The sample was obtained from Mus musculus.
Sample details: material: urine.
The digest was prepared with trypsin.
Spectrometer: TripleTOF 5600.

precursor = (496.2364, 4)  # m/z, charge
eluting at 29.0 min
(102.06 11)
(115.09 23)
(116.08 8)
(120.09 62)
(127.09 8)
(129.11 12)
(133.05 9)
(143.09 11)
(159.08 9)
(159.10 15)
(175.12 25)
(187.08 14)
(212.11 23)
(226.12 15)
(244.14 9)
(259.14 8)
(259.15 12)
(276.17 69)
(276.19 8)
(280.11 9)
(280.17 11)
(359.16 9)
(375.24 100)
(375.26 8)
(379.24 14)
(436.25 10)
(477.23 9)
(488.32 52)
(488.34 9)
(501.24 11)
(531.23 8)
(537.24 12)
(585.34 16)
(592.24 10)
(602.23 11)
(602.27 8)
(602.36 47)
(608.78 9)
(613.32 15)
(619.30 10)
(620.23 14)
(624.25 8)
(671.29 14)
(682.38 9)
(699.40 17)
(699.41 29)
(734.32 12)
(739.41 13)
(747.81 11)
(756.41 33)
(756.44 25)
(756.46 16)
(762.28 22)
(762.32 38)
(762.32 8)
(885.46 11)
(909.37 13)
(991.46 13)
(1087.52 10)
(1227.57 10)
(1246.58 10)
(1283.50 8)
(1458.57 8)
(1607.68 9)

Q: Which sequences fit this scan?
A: AADKDTC(cam)FSTEGPNLVTR
Est. probability: 99%
Alternative assignments: -

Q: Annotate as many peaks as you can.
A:
| m/z | ion |
|---|---|
| 259.14 | y2-NH3 |
| 276.17 | y2 |
| 359.16 | int DKD |
| 375.24 | y3 |
| 488.32 | y4 |
| 501.24 | b5 |
| 585.34 | y5-NH3 |
| 602.27 | b6 |
| 602.36 | y5 |
| 682.38 | y6-NH3 |
| 699.41 | y6 |
| 739.41 | y7-NH3 |
| 747.81 | b14++ |
| 756.44 | y7 |
| 762.32 | b7 |
| 909.37 | b8 |
| 1283.50 | b12 |
| 1607.68 | b15 |